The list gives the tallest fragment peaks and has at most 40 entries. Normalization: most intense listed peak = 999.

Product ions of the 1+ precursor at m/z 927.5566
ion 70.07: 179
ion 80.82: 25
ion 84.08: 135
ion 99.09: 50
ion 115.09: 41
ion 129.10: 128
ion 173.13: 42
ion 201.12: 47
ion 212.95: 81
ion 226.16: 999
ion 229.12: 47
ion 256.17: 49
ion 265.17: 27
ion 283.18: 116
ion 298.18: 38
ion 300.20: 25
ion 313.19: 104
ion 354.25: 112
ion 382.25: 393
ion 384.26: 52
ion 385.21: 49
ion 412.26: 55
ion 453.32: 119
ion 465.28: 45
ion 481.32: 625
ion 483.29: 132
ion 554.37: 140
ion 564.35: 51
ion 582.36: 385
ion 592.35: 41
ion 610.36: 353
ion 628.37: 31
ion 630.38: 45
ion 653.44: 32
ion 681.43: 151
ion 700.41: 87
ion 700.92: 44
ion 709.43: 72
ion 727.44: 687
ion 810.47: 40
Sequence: SLPKGVVEV (99%)
Molecular formula: C42H74N10O13
Assignments: {"Imm-P": 70.07, "Imm-K-NH3": 84.08, "a(2)": 173.13, "b(2)": 201.12, "y(2)-H2O": 229.12, "int(GVV)": 256.17, "int(PKG)": 283.18, "b(3)": 298.18, "int(PKGV)": 382.25, "int(KGVV)": 384.26, "int(GVVE)": 385.21, "b(5)-H2O": 465.28, "int(PKGVV)": 481.32, "b(5)": 483.29, "a(6)": 554.37, "b(6)-H2O": 564.35, "b(6)": 582.36, "int(PKGVVE)": 610.36, "y(6)": 630.38, "a(7)": 653.44, "b(7)": 681.43, "y(7)-H2O": 709.43, "y(7)": 727.44, "b(8)": 810.47}

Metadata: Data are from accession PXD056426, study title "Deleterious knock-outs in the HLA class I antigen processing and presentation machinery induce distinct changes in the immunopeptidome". The sample was sourced from Homo sapiens. The sample: strain: HAP1; material: cultured cells; extract: HLA class I immunopeptides (W6/32 immunoprecipitation). There was no protease digestion in this experiment. Spectra from Q Exactive HF, fragmentation method HCD.